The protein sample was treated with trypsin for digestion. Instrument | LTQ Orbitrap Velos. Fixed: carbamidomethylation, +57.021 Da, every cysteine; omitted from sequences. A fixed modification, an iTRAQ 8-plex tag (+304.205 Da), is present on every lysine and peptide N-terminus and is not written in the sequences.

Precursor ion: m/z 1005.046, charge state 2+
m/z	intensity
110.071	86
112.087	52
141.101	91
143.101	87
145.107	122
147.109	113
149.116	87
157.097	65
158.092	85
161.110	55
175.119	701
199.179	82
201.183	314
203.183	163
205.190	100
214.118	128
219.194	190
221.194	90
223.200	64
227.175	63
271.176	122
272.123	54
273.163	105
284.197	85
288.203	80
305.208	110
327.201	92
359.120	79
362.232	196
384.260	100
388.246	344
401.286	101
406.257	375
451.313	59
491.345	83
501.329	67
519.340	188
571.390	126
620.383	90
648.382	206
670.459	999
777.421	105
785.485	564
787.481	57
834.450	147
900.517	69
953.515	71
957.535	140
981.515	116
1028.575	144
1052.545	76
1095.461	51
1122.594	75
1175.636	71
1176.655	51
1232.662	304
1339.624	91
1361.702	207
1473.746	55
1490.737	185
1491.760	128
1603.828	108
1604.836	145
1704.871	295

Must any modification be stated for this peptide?
Yes. Present: deamidation on N10.

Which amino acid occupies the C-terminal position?
R, that is, arginine.

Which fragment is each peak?
y1 at 175.119, y2 at 288.203, y3 at 401.286, y5 at 571.390, y6 at 670.459, y7 at 785.485, y8 at 900.517, y9 at 957.535, y10 at 1028.575, y11 at 1175.636, y12 at 1232.662, y13 at 1361.702, y14 at 1490.737, y15 at 1603.828, b1 at 406.257, b2 at 519.340, b3 at 648.382, b4 at 777.421, b5 at 834.450, b6 at 981.515, b7 at 1052.545, b10 at 1339.624, y1-17 at 158.092, y2-17 at 271.176, y3-17 at 384.260, b2-18 at 501.329, b14-17 at 1704.871, a2 at 491.345, a3 at 620.383, a6 at 953.515, int(VG) at 157.097, int(IL-28) at 199.179, int(IL) at 227.175, int(N(deam)VG) at 272.123, int(GIL) at 284.197, int(AGDN(deam)) at 359.120, Imm-R-17 at 112.087, y15 13C at 1604.836

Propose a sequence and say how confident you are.
TLEEGFAGDN(deam)VGILLR, 0.99

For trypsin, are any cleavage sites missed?
Count: 0.

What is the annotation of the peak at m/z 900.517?
m/z 900.517 = y8; the last 8 residues (DNVGILLR), charge 1+.